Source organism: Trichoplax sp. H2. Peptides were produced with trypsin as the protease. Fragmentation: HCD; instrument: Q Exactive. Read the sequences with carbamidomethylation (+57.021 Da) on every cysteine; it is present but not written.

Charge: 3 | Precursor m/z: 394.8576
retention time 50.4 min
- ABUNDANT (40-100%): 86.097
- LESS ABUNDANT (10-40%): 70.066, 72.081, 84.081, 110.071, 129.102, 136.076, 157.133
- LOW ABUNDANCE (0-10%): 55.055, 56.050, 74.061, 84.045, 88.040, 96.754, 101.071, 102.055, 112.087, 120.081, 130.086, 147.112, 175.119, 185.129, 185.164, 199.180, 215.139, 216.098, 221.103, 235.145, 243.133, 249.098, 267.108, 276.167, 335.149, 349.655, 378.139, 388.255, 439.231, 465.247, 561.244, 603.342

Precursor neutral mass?
Taking the proton mass 1.00728 off the m/z and then multiplying by 3 gives 1181.551 Da.

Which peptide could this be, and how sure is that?
- LLEEHPECR, probability 98%

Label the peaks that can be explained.
86.097: imm L/I, 110.071: imm H, 70.066: imm P, 199.180: a2, 175.119: y1, 561.244: y4, 349.655: y5^2, 84.045: imm E-H2O, 335.149: y2, 102.055: imm E, 267.108: internal-EH, 215.139: internal-LE-CO, 112.087: imm R-NH3, 249.098: internal-EH-H2O, 243.133: internal-LE

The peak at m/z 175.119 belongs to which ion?
m/z 175.119 represents y1, namely the last residue (R), charge 1+.

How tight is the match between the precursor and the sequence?
The theoretical value, m/z 394.8572, yields a relative error of +0.9 ppm.